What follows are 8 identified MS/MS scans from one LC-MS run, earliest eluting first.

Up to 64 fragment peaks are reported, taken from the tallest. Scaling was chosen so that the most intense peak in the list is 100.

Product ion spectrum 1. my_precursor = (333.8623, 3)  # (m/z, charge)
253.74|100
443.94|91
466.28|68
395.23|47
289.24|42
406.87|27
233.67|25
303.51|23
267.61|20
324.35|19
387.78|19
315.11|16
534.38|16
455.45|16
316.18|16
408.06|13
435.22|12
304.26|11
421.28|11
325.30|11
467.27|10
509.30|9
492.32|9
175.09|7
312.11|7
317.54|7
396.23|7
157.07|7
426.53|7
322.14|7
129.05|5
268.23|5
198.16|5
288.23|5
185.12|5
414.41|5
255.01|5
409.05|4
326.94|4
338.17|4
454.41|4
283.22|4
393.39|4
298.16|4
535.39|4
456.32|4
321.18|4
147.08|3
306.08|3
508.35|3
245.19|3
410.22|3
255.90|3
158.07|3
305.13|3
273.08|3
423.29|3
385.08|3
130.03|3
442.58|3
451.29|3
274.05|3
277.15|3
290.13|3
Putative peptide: LAHLVAGYR (confidence 0.99)
Peak identities:
ion	m/z
y1	175.09
y2	338.17
y3	395.23
y4	466.28
y4^2	233.67
y8^2	443.94
b2	185.12
b3	322.14
b4	435.22
b5	534.38
b5^2	267.61
b6^2	303.51
b3-18	304.26
y3+i	396.23
y4+i	467.27
b5+i	535.39

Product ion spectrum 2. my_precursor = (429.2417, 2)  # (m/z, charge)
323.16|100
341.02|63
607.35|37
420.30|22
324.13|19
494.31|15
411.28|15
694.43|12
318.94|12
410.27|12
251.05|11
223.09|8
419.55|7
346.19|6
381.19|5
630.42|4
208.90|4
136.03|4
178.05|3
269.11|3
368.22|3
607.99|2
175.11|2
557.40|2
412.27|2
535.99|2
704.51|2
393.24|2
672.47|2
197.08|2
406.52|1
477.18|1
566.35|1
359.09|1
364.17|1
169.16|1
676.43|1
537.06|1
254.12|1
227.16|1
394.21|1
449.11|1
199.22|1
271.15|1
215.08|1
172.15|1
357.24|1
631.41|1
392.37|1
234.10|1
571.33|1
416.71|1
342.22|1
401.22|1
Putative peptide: YSIIFSK (confidence 0.98)
Peak identities:
ion	m/z
y3	381.19
y4	494.31
y5	607.35
y6	694.43
b2	251.05
b3-18	346.19
a2	223.09
prec-18^2	420.30

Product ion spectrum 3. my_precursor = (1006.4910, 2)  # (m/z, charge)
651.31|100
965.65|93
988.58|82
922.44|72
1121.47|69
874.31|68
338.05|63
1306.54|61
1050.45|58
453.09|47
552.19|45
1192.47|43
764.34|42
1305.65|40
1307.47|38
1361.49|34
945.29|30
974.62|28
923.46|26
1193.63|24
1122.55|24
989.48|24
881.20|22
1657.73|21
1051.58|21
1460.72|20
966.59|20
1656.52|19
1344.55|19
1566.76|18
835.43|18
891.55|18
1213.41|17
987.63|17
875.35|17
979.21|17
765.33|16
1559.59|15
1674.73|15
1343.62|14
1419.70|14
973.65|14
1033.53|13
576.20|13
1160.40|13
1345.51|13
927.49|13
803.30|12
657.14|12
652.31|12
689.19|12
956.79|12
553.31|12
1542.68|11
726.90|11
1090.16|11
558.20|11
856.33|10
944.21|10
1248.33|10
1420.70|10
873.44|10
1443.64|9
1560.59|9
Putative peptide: QTTDM[+15.9949]LNAAQSAIVVDYR (confidence 0.99)
Peak identities:
ion	m/z
y2	338.05
y3	453.09
y4	552.19
y5	651.31
y6	764.34
y7	835.43
y8	922.44
y9	1050.45
y10	1121.47
y11	1192.47
y12	1306.54
y13	1419.70
y14	1566.76
b12	1248.33
b13	1361.49
b14	1460.72
b15	1559.59
b16	1674.73
b5-17	576.20
b6-17	689.19
b7-17	803.30
b8-17	874.31
b9-18	944.21
b9-17	945.29
b11-17	1160.40
b13-17	1344.55
b14-17	1443.64
b15-17	1542.68
b16-17	1657.73
y4+i	553.31
y5+i	652.31
y6+i	765.33
b8-17+i	875.35
y8+i	923.46
y9+i	1051.58
y10+i	1122.55
y11+i	1193.63
y12+i	1307.47
b13-17+i	1345.51
y13+i	1420.70
b15+i	1560.59

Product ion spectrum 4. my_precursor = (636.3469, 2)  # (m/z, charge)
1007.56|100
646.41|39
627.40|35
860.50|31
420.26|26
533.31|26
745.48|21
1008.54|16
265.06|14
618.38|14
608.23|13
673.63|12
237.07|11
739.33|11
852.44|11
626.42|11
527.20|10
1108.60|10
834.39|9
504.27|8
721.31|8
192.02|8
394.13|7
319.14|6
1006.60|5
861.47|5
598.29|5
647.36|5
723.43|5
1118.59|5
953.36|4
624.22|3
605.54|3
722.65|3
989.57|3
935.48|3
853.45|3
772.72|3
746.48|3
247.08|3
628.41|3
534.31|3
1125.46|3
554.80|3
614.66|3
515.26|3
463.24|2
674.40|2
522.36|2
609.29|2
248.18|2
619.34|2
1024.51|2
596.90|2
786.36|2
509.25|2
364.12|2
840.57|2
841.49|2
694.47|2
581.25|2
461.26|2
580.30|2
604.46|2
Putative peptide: YTFDVLLTATK (confidence 0.99)
Peak identities:
ion	m/z
y2	248.18
y3	319.14
y4	420.26
y5	533.31
y6	646.41
y7	745.48
y8	860.50
y9	1007.56
y9^2	504.27
y10	1108.60
y10^2	554.80
b2	265.06
b4	527.20
b5	626.42
b6	739.33
b7	852.44
b8	953.36
b9	1024.51
b10	1125.46
y5-18	515.26
y9-18	989.57
b2-18	247.08
b3-18	394.13
b4-18	509.25
b5-18	608.23
b6-18	721.31
b7-18	834.39
b8-18	935.48
b9-18	1006.60
a2	237.07
a5	598.29
prec-18^2	627.40
y5+i	534.31
b5-18+i	609.29
y6+i	647.36
y7+i	746.48
b7+i	853.45
y8+i	861.47
y9+i	1008.54

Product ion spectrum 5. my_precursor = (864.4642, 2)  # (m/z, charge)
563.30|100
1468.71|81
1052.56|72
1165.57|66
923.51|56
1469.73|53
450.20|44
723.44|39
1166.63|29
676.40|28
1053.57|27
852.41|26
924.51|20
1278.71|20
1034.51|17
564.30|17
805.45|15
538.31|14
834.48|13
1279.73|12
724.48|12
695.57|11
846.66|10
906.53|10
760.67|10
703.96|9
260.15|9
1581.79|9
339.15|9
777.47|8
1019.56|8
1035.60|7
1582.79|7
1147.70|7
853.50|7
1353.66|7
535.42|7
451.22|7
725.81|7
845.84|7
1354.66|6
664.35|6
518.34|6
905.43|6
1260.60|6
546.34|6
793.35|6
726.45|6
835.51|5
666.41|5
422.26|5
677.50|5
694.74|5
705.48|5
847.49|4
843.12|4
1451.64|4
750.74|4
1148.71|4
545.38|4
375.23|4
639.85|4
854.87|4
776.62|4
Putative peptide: [-17.0265]-QPLQLLEAEGKYDIK (confidence 0.99)
Peak identities:
ion	m/z
y2	260.15
y3	375.23
y4	538.31
y5	666.41
y6	723.44
y7	852.41
y8	923.51
y9	1052.56
y10	1165.57
y11	1278.71
y11^2	639.85
y12^2	703.96
y13^2	760.67
b4	450.20
b5	563.30
b6	676.40
b7	805.45
b12	1353.66
b13	1468.71
b14	1581.79
y6-18	705.48
y7-18	834.48
y8-18	905.43
y8-17	906.53
y10-18	1147.70
y11-18	1260.60
b5-18	545.38
b5-17	546.34
b13-17	1451.64
a4	422.26
a5	535.42
a7	777.47
y9-18 or a10	1034.51
b4+i	451.22
b5+i	564.30
b6+i	677.50
y6+i	724.48
y7+i	853.50
y8+i	924.51
y9+i	1053.57
y10-18+i	1148.71
y10+i	1166.63
y11+i	1279.73
b12+i	1354.66
b13+i	1469.73
b14+i	1582.79

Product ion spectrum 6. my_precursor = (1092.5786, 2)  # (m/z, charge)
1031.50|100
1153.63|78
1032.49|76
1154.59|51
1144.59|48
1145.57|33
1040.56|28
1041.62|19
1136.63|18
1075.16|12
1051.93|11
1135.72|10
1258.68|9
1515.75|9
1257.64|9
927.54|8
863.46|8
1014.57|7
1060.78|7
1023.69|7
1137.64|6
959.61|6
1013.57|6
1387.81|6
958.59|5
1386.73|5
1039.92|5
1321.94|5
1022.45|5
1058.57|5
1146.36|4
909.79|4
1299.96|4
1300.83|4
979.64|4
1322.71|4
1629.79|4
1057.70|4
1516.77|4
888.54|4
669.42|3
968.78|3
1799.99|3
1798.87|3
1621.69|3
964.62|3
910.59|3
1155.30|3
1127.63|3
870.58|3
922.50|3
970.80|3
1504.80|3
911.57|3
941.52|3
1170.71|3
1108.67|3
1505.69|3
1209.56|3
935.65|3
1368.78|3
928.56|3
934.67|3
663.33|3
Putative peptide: NVTAGLIEEILPAGSIDNTTR (confidence 0.90)
Peak identities:
ion	m/z
y8	863.46
y10	1031.50
y11	1144.59
y12	1257.64
y13	1386.73
y14	1515.75
y17	1798.87
y18^2	935.65
b7	669.42
b9	927.54
b10	1040.56
b11	1153.63
y10-18	1013.57
y10-17	1014.57
y11-17	1127.63
y13-18	1368.78
b10-18	1022.45
b11-18	1135.72
b11-17	1136.63
b9+i	928.56
y10+i	1032.49
b10+i	1041.62
b11-17+i	1137.64
y11+i	1145.57
b11+i	1154.59
y14+i	1516.77
y17+i	1799.99

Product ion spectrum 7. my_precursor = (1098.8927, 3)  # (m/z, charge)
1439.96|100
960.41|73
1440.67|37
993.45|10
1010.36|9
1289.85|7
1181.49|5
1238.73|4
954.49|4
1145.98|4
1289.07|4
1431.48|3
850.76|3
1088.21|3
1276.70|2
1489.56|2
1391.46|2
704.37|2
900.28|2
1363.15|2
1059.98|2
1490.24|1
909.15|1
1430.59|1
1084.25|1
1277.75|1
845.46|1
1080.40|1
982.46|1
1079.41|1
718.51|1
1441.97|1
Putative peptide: AFVVPGFTDADGVGYVAQGEGVLTVIENGEKR (confidence 0.90)
Peak identities:
ion	m/z
y16^2	850.76
y19^2	1010.36
y21^2	1088.21
y22^2	1145.98
y23^2	1181.49
y24^2	1238.73
y25^2	1289.07
y27^2	1391.46
y28^2	1439.96
y28^3	960.41
y29^2	1489.56
y29^3	993.45
b13	1276.70
b13+i	1277.75

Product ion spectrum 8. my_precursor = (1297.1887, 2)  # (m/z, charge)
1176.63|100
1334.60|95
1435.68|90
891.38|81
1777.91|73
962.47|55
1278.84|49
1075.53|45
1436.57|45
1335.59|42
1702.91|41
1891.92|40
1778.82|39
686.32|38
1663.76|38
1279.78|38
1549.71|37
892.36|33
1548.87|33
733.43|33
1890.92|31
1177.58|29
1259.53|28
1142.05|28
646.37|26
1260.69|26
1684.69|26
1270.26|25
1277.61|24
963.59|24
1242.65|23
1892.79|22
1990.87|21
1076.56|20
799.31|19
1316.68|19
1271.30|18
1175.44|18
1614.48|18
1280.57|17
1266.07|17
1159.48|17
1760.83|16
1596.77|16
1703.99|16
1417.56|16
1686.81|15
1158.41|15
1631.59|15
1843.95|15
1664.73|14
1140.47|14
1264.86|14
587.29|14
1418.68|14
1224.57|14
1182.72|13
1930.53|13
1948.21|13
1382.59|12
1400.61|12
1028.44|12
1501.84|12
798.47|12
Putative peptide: QIYAQVINDLTGTTLASASSLGLEK (confidence 0.99)
Peak identities:
ion	m/z
y6	646.37
y7	733.43
y9	891.38
y10	962.47
y11	1075.53
y12	1176.63
y13	1277.61
y14	1334.60
y15	1435.68
y16	1548.87
y17	1663.76
y18	1777.91
y19	1890.92
b11	1259.53
b12	1316.68
b16	1702.91
y18-17	1760.83
b5-17	587.29
b6-17	686.32
b7-18	798.47
b7-17	799.31
b9-17	1028.44
b10-18	1140.47
b11-17	1242.65
b13-17	1400.61
b18-17	1843.95
y9+i	892.36
y10+i	963.59
y11+i	1076.56
y12+i	1177.58
b11+i	1260.69
y14+i	1335.59
y15+i	1436.57
y16+i	1549.71
y17+i	1664.73
b16+i	1703.99
y18+i	1778.82
y19+i	1891.92

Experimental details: Peptides were generated by digestion with trypsin. Fragmentation was carried out by CID, with LTQ Orbitrap Velos as the instrument. MS2 resolution: low (0.5 m/z tolerance).